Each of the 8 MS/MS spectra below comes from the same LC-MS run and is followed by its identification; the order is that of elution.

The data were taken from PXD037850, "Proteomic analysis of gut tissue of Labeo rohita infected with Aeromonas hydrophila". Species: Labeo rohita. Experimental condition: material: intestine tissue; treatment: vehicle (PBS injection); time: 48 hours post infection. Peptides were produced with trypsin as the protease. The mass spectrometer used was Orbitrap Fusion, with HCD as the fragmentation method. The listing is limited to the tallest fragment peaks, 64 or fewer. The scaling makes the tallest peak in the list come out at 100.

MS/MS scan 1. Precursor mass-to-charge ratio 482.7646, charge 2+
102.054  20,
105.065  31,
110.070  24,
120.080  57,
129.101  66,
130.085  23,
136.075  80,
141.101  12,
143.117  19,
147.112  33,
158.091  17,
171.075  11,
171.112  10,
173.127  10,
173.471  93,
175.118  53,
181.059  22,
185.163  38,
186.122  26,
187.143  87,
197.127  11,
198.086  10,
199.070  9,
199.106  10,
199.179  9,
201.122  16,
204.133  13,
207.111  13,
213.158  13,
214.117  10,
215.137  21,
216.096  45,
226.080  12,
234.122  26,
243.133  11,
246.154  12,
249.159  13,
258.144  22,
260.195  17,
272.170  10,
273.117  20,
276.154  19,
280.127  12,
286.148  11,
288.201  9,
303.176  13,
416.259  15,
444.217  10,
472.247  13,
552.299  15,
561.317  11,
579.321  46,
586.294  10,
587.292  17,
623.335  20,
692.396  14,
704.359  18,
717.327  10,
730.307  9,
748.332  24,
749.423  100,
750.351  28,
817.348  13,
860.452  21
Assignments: 175.118 [y1 +R] | 303.176 [y2 +Q] | 416.259 [y3 +I] | 579.321 [y4 +Y] | 749.423 [y6 +GL] | 216.096 [b2 +SQ] | 273.117 [b3 +G] | 158.091 [y1-NH3] | 286.148 [y2-NH3] | 860.452 [y7-NH3] | 198.086 [b2-H2O] | 199.070 [b2-NH3] | 136.075 [immonium Y]
Putative peptide: SQGLYIQR [very strong]
Mods: none
Measured neutral mass: 963.515 Da

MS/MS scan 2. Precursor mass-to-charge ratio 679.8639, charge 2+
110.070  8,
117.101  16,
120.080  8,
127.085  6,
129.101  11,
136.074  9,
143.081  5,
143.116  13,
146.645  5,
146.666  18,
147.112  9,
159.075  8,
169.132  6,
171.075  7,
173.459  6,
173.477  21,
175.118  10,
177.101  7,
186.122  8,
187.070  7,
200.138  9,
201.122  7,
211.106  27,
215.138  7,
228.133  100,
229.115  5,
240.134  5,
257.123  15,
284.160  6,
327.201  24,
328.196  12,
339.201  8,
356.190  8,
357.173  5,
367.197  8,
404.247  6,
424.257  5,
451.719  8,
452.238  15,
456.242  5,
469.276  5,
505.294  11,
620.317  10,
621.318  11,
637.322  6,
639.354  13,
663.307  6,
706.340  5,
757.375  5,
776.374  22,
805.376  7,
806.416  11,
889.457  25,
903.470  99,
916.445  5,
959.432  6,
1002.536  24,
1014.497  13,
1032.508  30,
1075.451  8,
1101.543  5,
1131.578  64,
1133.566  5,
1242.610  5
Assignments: 147.112 [y1 +K] | 404.247 [y4 +SGI] | 505.294 [y5 +T] | 620.317 [y6 +D] | 806.416 [y8 +SV] | 903.470 [y9 +P] | 452.238 [y9++] | 1032.508 [y10 +E] | 1131.578 [y11 +V] | 228.133 [b2 +VQ] | 327.201 [b3 +V] | 456.242 [b4 +E] | 129.101 [y1-H2O] | 1014.497 [y10-H2O] | 1242.610 [y12-NH3] | 621.318 [y12-H2O++] | 211.106 [b2-NH3] | 200.138 [a2] | 201.122 [internal-VE-CO] | 229.115 [internal-VE] | 284.160 [internal-PSV] | 357.173 [internal-QVE]
Putative peptide: VQVEPSVDTSGIK [very strong]
Mods: none
Measured neutral mass: 1357.713 Da

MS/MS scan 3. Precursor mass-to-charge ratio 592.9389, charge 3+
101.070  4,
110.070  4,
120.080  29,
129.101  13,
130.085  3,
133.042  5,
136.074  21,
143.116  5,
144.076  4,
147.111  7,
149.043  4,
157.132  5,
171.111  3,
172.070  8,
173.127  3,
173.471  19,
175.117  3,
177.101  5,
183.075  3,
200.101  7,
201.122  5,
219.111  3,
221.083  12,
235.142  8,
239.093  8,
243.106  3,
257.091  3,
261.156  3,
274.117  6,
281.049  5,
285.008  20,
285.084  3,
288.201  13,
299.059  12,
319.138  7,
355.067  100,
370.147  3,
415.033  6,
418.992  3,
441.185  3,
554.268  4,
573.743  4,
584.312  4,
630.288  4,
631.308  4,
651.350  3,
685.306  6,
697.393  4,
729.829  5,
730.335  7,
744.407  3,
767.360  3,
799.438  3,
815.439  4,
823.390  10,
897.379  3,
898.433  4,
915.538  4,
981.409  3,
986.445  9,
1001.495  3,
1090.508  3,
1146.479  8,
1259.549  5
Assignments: 147.111 [y1 +K] | 261.156 [y2 +N] | 651.350 [y5 +FDK] | 823.390 [y7 +GD] | 986.445 [y8 +Y] | 1146.479 [y9 +C[Carbamidomethyl]] | 573.743 [y9++] | 1259.549 [y10 +L] | 630.288 [y10++] | 729.829 [y12++ +AQ] | 172.070 [b2 +NG] | 319.138 [b3 +F] | 631.308 [b6 +AQL] | 129.101 [y1-H2O] | 130.085 [y1-NH3] | 685.306 [y11-H2O++] | 144.076 [a2] | 101.070 [immonium Q] | 120.080 [immonium F] | 133.042 [immonium C(cam)] | 136.074 [immonium Y] | 730.335 [y12++ iso1]
Putative peptide: NGFAQLC[Carbamidomethyl]YGDFDKNK [very strong]
Mods: carbamidomethylation on C7
Measured neutral mass: 1775.795 Da

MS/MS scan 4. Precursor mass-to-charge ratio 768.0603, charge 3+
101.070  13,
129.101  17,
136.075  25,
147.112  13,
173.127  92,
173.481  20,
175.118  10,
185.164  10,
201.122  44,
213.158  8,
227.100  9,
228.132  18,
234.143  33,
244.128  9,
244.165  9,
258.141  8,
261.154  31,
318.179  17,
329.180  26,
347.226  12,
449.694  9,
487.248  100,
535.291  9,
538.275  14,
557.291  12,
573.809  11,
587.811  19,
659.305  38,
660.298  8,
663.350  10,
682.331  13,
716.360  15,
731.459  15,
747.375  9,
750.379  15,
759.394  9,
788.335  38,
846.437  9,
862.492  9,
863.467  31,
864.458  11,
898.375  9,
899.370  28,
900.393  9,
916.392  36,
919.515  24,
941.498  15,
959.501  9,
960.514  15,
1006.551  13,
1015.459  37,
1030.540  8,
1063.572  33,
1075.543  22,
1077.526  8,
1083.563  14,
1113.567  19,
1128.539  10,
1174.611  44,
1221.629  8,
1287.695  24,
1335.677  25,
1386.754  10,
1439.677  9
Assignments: 147.112 [y1 +K] | 261.154 [y2 +N] | 487.248 [y4 +PE] | 244.128 [y4++] | 788.335 [y7 +EGD] | 916.392 [y8 +Q] | 1015.459 [y9 +V] | 1128.539 [y10 +L] | 1439.677 [y13 +PDV] | 201.122 [b2 +SI] | 329.180 [b3 +Q] | 750.379 [b7] | 863.467 [b8 +L] | 960.514 [b9 +P] | 1075.543 [b10 +D] | 538.275 [b10++] | 1174.611 [b11 +V] | 587.811 [b11++] | 1287.695 [b12 +L] | 1386.754 [b13 +V] | 129.101 [y1-H2O] | 898.375 [y8-H2O] | 899.370 [y8-NH3] | 449.694 [y8-H2O++] | 846.437 [b8-NH3] | 173.127 [a2] | 185.164 [internal-VL-CO] | 213.158 [internal-VL] | 227.100 [internal-PE] | 228.132 [internal-QV] | 101.070 [immonium Q]
Putative peptide: SIQVGQHLPDVLVQEGDPENK [very strong]
Mods: none
Measured neutral mass: 2301.159 Da

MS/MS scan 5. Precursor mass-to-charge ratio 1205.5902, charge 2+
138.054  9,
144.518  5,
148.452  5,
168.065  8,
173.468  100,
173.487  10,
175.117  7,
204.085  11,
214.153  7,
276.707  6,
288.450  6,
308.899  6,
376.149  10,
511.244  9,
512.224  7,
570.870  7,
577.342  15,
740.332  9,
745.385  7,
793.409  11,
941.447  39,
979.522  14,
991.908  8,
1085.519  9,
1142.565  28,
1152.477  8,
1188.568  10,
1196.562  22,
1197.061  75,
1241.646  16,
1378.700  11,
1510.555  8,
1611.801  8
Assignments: 175.117 [y1 +R] | 577.342 [y5] | 793.409 [y7 +TD] | 979.522 [y9 +SV] | 1142.565 [y10 +Y] | 1241.646 [y11 +V] | 1378.700 [y12 +H] | 941.447 [y16++] | 745.385 [y13-NH3++] | 511.244 [b5-H2O] | 512.224 [b5-NH3] | 1152.477 [b10-NH3] | 214.153 [a2] | 1196.562 [precursor-H2O++] | 1197.061 [precursor-NH3++] | 376.149 [internal-PYD] | 740.332 [internal-PYDQHV]
Putative peptide: QIASEPYDQHVYSVTDFAALR [strong]
Mods: none
Measured neutral mass: 2409.166 Da

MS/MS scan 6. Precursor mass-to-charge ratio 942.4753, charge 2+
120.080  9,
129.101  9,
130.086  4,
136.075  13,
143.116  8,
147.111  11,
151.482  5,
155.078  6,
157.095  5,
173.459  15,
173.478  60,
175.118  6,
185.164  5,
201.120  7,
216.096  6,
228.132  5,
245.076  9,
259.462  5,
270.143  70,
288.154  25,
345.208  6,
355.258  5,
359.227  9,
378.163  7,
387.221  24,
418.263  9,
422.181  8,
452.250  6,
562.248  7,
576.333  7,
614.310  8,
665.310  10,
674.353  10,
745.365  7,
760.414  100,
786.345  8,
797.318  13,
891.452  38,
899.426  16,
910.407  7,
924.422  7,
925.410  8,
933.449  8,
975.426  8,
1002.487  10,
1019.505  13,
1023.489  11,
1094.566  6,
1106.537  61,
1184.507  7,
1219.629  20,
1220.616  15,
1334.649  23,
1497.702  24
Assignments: 147.111 [y1 +K] | 418.263 [y4 +TGI] | 576.333 [y6 +GT] | 760.414 [y8 +PS] | 891.452 [y9 +M] | 1019.505 [y10 +Q] | 1106.537 [y11 +S] | 1219.629 [y12 +L] | 1334.649 [y13 +D] | 1497.702 [y14 +Y] | 288.154 [b3 +SSL] | 387.221 [b4 +V] | 665.310 [b6 +YD] | 129.101 [y1-H2O] | 130.086 [y1-NH3] | 1002.487 [y10-NH3] | 270.143 [b3-H2O] | 359.227 [a4] | 201.120 [internal-SL] | 216.096 [internal-SQ] | 378.163 [internal-VYD] | 136.075 [immonium Y]
Putative peptide: SSLVYDLSQMPSGTTGIK [very strong]
Mods: none
Measured neutral mass: 1882.936 Da

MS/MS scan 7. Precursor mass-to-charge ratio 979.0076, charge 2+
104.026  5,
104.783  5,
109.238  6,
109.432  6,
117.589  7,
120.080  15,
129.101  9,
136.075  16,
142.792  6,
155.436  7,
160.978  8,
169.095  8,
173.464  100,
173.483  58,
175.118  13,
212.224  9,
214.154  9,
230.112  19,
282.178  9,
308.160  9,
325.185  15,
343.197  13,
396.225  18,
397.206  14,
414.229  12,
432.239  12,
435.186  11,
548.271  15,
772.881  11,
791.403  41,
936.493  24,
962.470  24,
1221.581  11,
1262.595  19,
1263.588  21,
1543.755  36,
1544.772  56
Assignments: 175.118 [y1 +R] | 791.403 [y6] | 1262.595 [y10] | 1543.755 [y13 +PAI] | 230.112 [b2 +QT] | 343.197 [b3 +L] | 414.229 [b4 +A] | 325.185 [b3-H2O] | 396.225 [b4-H2O] | 397.206 [b4-NH3] | 282.178 [internal-LAP] | 136.075 [immonium Y] | 1263.588 [y10 iso1]
Putative peptide: QTLAPAIDIQDPYNLER [strong]
Mods: none
Measured neutral mass: 1956.001 Da

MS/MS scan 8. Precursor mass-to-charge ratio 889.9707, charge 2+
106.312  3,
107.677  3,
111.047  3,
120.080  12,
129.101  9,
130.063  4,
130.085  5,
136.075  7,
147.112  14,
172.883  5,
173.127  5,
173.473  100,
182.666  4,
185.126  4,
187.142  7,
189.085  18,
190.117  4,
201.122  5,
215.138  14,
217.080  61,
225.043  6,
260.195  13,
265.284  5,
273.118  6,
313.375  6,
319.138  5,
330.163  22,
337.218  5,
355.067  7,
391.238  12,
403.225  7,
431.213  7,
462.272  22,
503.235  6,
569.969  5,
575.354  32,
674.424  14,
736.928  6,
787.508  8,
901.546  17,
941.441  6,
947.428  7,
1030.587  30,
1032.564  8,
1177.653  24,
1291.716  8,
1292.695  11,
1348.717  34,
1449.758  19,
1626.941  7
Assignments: 147.112 [y1 +K] | 260.195 [y2 +L] | 391.238 [y3 +M] | 462.272 [y4 +A] | 575.354 [y5 +L] | 674.424 [y6 +V] | 787.508 [y7 +L] | 901.546 [y8 +N] | 1030.587 [y9 +E] | 1177.653 [y10 +F] | 1348.717 [y12 +GN] | 1449.758 [y13 +T] | 217.080 [b2 +SE] | 330.163 [b3 +L] | 431.213 [b4 +T] | 129.101 [y1-H2O] | 130.085 [y1-NH3] | 189.085 [a2] | 185.126 [internal-LA] | 187.142 [internal-LT-CO] | 215.138 [internal-LT] | 273.118 [internal-TGN] | 319.138 [internal-GNF] | 120.080 [immonium F]
Putative peptide: SELTGNFENLVLAMLK [very strong]
Mods: none
Measured neutral mass: 1777.927 Da